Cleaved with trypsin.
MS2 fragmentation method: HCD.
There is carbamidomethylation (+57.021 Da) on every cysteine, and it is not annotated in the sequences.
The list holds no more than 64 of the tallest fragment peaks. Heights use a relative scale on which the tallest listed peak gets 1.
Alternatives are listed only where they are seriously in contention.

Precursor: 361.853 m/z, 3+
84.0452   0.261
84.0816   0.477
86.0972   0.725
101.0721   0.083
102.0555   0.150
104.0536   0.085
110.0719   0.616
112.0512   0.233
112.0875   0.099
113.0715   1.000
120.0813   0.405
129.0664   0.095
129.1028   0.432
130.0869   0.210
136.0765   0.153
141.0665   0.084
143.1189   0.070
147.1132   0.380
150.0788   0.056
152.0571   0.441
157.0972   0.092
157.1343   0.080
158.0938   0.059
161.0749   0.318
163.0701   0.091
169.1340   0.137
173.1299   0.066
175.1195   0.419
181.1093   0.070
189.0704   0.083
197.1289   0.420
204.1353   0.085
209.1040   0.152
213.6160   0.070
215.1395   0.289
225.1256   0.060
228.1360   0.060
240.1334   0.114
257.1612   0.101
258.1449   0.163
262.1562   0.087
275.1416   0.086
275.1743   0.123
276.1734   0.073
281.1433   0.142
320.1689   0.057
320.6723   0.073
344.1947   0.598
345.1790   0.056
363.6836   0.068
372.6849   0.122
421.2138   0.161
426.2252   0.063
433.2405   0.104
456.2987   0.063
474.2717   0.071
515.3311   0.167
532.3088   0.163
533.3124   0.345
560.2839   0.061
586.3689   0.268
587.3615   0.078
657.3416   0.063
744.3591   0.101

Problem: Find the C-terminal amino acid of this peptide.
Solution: Lysine [K].

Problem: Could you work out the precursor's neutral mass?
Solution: Computed: 1082.537 Da. Method: (m/z − 1.00728) × 3.

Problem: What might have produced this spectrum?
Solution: ELPSSHTNAK 99%

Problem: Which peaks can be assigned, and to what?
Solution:
imm E-H2O	84.05
imm K-NH3	84.08
imm L/I	86.10
a1	102.06
imm H	110.07
y1-H2O	129.10
y1-NH3	130.09
y1	147.11
a2	215.14
b2-H2O	225.13
y8³⁺	281.14
y6-H2O²⁺	320.17
y7-H2O²⁺	363.68
y7²⁺	372.68
y8²⁺	421.21
y4	433.24
y6	657.34
y7	744.36